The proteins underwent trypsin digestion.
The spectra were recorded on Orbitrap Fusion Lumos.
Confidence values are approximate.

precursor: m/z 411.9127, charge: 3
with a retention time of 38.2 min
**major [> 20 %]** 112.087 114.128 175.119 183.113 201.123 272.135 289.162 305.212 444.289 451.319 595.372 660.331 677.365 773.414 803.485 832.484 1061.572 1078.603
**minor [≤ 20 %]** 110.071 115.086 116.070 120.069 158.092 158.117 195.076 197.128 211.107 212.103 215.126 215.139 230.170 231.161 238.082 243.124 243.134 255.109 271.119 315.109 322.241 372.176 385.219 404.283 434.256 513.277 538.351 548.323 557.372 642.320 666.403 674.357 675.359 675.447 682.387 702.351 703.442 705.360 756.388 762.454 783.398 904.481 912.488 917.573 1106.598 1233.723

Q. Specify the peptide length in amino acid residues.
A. Length: 7 residues.

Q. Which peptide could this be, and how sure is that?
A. [+304.2071]-RLEEINR
Confidence in the match: fairly confident, 85%
Lower-ranked matches: [+304.2071]-RIEELNR, doubtful, 10%
I/L variants: identical fragment masses.

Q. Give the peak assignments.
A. imm R-NH3 = 112.087 | y1-NH3 = 158.092 | y1 = 175.119 | b1^2 = 231.161 | y2-NH3 = 272.135 | y2 = 289.162 | intact tag = 305.212 | internal-LEE = 372.176 | y3-NH3 = 385.219 | y4-H2O = 513.277 | b2-NH3 = 557.372 | y5-H2O = 642.320 | y5 = 660.331 | a3 = 675.447 | b3 = 703.442 | y6-NH3 = 756.388 | y6 = 773.414 | b4 = 832.484 | parent = 1233.723

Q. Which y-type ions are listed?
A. y1, y2, y5 and y6.

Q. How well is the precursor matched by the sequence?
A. Referenced to the computed m/z of 411.9127, the error is +0.1 ppm.

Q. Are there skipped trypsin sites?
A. 1 found, after R1.

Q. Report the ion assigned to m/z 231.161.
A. The peak at m/z 231.161 is assigned to b1^2, which represents the first residue (R), charge 2+.